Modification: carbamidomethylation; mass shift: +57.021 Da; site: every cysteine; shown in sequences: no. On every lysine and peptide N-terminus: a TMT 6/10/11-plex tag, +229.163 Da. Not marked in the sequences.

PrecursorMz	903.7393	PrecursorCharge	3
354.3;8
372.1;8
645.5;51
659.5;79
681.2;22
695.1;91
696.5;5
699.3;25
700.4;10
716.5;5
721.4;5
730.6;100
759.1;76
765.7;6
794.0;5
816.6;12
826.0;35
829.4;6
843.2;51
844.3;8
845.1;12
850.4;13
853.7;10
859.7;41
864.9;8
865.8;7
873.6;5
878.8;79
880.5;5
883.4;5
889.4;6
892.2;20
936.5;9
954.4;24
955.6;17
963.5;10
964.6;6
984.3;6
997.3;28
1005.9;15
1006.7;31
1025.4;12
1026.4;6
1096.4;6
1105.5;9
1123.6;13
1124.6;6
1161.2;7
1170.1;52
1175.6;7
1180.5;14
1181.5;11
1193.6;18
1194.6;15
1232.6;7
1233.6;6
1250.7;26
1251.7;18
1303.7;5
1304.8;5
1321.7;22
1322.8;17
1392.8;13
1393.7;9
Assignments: y3 at 372.1 | b10 2+ at 659.5 | b11 2+ at 695.1 | y6 at 699.3 | y6 isotope at 700.4 | b12-H2O 2+ at 721.4 | b12 2+ at 730.6 | b13 2+ at 759.1 | y17 2+ at 794.0 | b23 3+ at 826.0 | b15 2+ at 843.2 | b6 at 850.4 | b24 3+ at 859.7 | y18-H2O 2+ at 864.9 | b16 2+ at 878.8 | y9-H2O at 936.5 | y9 at 954.4 | b7 at 963.5 | b7 isotope at 964.6 | b19 2+ at 1005.9 | y10 at 1025.4 | y10 isotope at 1026.4 | y11 at 1096.4 | b8-H2O or b21 2+ at 1105.5 | b8 at 1123.6 | b8 isotope at 1124.6 | y12-H2O at 1175.6 | b9 at 1180.5 | b9 isotope at 1181.5 | y12 at 1193.6 | y12 isotope at 1194.6 | y13-H2O at 1232.6 | y13-H2O isotope at 1233.6 | y13 at 1250.7 | y13 isotope at 1251.7 | y14-H2O at 1303.7 | y14-H2O isotope at 1304.8 | y14 at 1321.7 | y14 isotope at 1322.8 | y15 at 1392.8 | y15 isotope at 1393.7
Candidate: GGVCSCLCGHAAGPAAGPTPTEHTD (0.99)
Chemical formula: C107[13C]4H174N33[15N]O39S3 | Monoisotopic mass: 2708.1944 Da | Explained intensity: 74% | Neutral mass: 2708.196 Da

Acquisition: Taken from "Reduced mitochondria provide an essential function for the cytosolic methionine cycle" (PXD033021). The sample material stems from Paratrimastix pyriformis. Conditions of this sample: material: cells; tmt channels: differential centrifugation subcellular fractions (LOPIT). The digestion used trypsin. For these measurements the instrument was Orbitrap Fusion and fragmentation was done by CID. Fragment tolerance: 0.5 m/z.